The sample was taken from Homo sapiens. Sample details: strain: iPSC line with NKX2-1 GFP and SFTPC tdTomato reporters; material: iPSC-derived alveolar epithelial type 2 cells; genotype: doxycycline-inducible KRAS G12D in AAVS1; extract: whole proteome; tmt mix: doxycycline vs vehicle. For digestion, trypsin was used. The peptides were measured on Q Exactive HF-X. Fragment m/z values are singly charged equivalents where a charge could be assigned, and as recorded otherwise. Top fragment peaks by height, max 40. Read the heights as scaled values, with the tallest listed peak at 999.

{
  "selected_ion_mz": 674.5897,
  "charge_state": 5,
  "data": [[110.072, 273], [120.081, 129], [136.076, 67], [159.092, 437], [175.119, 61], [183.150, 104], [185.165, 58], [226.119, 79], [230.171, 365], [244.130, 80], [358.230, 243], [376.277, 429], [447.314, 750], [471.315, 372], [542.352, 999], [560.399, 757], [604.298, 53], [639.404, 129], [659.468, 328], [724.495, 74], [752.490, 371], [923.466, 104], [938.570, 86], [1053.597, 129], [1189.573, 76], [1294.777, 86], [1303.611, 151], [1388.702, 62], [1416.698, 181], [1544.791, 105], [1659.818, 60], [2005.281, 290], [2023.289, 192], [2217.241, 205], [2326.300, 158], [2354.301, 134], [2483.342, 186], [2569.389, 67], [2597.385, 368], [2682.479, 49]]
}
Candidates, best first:
#1 QLAPIWDK(tmt)LGETYK(tmt)DHENIVIAK(tmt) (strong)
Monoisotopic mass: 3367.9112 Da; Intensity explained: 52%; Bond coverage: 9 of 22; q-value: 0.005; Protein match: Protein disulfide-isomerase (P4HB, P07237); Protein positions: 402-424; Precursor neutral mass: 3367.912 Da; Order taken from the database: Q1-L9, G10-D15
Ions assigned:
m/z 376.277: y1
m/z 447.314: y2
m/z 560.399: y3
m/z 659.468: y4
m/z 1294.777: b9
m/z 2217.241: b15
m/z 2354.301: b16
m/z 2483.342: b17
m/z 2597.385: b18
m/z 2326.300: a16
m/z 2569.389: a18
m/z 110.072: imm H
m/z 136.076: imm Y
m/z 159.092: imm W
m/z 230.171: tag ion